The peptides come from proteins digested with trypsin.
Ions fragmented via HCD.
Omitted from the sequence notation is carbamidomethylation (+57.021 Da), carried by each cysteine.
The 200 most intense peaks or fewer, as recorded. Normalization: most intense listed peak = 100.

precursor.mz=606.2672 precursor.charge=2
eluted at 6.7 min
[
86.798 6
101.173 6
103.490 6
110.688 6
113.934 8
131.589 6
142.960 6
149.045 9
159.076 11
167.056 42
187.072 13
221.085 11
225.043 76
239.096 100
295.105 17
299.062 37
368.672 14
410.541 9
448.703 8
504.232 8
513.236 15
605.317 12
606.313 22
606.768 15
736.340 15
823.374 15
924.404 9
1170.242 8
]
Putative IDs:
1. GETTSHSSYSR	good, 90%
Chemical formula: C48H74N16O21
Error: -1.3 ppm
Backbone bonds with an ion: 4 of 10
Neutral mass: 1210.520 Da
Order taken from the database: G1-E2, H6-R11
Interpreted peaks: a2 = 159.08, b2 = 187.07, y6++ = 368.67, y9-H2O++ = 504.23, y9++ = 513.24, y6 = 736.34, y7 = 823.37, y8 = 924.40